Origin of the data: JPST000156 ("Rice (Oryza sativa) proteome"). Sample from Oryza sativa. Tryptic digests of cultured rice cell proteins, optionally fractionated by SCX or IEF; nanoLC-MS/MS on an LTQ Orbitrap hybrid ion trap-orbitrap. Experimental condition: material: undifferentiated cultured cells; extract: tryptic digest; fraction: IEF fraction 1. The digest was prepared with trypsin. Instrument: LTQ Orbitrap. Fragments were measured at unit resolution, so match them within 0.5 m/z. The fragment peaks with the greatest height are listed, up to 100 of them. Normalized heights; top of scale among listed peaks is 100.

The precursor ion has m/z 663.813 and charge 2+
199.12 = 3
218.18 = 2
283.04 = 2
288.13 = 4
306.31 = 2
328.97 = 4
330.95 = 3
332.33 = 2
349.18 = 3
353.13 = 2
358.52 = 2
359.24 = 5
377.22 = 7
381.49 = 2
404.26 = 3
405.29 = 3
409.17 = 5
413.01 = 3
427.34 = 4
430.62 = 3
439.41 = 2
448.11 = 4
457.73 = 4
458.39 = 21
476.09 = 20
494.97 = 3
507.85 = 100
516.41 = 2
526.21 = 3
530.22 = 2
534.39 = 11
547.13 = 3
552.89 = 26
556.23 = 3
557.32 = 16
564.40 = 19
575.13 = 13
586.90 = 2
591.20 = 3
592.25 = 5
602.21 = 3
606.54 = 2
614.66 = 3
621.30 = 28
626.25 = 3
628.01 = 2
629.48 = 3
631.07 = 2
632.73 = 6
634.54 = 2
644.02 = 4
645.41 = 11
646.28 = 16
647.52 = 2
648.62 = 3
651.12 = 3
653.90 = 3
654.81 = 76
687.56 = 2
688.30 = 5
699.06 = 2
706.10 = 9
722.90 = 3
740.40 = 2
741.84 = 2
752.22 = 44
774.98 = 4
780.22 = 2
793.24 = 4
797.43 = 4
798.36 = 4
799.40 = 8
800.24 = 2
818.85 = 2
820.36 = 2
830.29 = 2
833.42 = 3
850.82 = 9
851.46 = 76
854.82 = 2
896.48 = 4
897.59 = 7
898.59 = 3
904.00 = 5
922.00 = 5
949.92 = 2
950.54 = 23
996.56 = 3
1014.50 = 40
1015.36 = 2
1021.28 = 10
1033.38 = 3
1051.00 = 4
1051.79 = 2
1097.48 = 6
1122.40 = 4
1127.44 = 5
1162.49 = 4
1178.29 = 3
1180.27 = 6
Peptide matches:
1) FGTAVVMSEEEK 99%
Calculated monoisotopic mass: 1325.6173 Da | Intensity explained: 49% | Bond coverage: 7 of 11 | Precursor neutral mass: 1325.611 Da | Stretches of unproven order: F1-G2, E9-K12
Fragment assignments: precursor-H2O^2 (654.81), y7 (851.46), y6 (752.22), y5 (621.30), y10-H2O^2 (552.89), y8 (950.54), b5-H2O (458.39), b5 (476.09), b6-H2O (557.32), b6 (575.13), y4 (534.39), y9 (1021.28), b7 (706.10), b4 (377.22), b7-H2O (688.30), b8 (793.24), a5 (448.11), b3-H2O (288.13), y10 (1122.40), b10-H2O (1033.38), a4 (349.18)